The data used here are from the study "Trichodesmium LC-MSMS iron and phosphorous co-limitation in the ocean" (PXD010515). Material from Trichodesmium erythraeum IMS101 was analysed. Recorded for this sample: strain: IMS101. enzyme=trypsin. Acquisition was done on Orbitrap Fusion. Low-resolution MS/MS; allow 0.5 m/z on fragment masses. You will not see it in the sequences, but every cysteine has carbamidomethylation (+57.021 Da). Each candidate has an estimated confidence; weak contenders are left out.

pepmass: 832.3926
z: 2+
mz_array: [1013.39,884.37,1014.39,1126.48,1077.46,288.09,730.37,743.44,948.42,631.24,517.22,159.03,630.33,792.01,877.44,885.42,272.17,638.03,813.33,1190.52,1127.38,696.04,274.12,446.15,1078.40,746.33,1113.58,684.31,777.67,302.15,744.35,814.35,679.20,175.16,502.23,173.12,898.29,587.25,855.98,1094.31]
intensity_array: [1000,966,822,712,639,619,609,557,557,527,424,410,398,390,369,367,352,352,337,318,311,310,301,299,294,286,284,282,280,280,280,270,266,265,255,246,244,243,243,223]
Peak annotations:
* 175.16 = y1 +R
* 502.23 = y4 +QAQ
* 631.24 = y5 +E
* 730.37 = y6 +V
* 877.44 = y7 +M(ox)
* 948.42 = y8 +A
* 1077.46 = y9 +E
* 1190.52 = y10 +L
* 746.33 = y12^2+ +DW
* 173.12 = b2 +TA
* 288.09 = b3 +D
* 587.25 = b5 +WL
* 446.15 = a4
* 159.03 = imm(W)
* 1078.40 = y9 M+1
First choice: TADWLEAM(ox)VEQAQR (confidence 99%)
Modifications: oxidation on M8
Molecular formula: C70H110N20O25S
Mass error: +2.1 ppm
Intensity explained: 37%
Cleavages seen: 10 of 13
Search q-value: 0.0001
Taxon: Trichodesmium erythraeum
Measured neutral mass: 1662.771 Da